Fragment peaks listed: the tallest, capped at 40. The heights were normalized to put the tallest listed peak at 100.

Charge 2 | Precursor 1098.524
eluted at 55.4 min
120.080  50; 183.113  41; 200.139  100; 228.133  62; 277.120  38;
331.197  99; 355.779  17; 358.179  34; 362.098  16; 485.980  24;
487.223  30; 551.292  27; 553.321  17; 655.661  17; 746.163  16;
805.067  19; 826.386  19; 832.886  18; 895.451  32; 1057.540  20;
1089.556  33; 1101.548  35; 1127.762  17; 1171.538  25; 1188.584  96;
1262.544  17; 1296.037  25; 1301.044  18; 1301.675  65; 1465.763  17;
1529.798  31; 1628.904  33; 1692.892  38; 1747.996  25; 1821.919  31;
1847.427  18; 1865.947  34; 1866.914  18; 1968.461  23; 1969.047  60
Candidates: {"QVFEYDLISQFM[Oxidation]QGYPSK": "toss-up, 60%", "other": "toss-up, 40%"}
Measured neutral mass: 2195.033 Da
Annotated peaks:
mz,ion
120.080,immonium F
200.139,a2
228.133,b2
331.197,y3
358.179,b3-NH3
487.223,b4-NH3
551.292,y5
826.386,y7

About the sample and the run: The material is from Homo sapiens. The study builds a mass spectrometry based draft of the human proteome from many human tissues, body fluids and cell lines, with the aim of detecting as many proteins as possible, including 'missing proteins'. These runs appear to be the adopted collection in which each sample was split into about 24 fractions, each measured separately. Enzyme: trypsin. Precursor fragmentation: HCD.